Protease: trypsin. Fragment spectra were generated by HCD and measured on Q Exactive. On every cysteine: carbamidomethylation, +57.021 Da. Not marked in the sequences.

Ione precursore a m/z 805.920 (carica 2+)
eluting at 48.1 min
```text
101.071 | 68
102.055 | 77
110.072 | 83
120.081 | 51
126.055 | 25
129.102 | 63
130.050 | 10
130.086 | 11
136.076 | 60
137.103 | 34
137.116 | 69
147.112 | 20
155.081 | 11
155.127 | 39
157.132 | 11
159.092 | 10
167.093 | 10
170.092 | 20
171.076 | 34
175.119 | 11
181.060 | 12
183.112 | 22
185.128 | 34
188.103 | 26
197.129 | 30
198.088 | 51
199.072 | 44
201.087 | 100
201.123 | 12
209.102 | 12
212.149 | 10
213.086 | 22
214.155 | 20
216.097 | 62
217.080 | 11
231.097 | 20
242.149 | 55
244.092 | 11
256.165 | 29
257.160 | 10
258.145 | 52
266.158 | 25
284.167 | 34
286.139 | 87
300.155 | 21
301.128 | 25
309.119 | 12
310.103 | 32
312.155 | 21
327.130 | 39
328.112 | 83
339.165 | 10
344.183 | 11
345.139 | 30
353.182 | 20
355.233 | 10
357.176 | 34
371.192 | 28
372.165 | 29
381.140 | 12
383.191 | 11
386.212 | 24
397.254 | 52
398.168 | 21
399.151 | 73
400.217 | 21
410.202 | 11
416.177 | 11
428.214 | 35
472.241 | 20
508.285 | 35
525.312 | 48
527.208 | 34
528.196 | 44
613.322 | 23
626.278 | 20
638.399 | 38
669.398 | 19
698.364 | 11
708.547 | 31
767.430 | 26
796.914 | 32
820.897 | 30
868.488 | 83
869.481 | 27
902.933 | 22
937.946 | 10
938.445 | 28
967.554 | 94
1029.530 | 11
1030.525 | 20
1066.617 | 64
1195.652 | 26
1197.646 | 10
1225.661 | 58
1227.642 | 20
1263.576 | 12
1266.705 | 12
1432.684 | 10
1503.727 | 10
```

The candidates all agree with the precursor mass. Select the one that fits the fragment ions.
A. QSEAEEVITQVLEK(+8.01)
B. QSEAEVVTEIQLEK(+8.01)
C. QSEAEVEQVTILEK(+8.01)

Option: B; peptide: QSEAEVVTEIQLEK(+8.01).

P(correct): 99%
Matched peaks:
y1	155.127
y2	284.167
y3	397.254
y4	525.312
y5	638.399
y6	767.430
y7	868.488
y8	967.554
y9	1066.617
y10	1195.652
y11	1266.705
y12²⁺	698.364
b2	216.097
b3	345.139
b4	416.177
y1-H2O	137.116
y2-H2O	266.158
y4-NH3	508.285
b2-H2O	198.088
b2-NH3	199.072
b3-H2O	327.130
b3-NH3	328.112
b4-H2O	398.168
b4-NH3	399.151
b5-H2O	527.208
b5-NH3	528.196
b6-H2O	626.278
a1	101.071
a2	188.103
precursor-H2O²⁺	796.914
int(AEV)	300.155
int(TEI)	344.183
int(EIQ-H2O)	353.182
int(IQL)	355.233
int(EIQ)	371.192
int(TEIQ)	472.241
imm(E)	102.055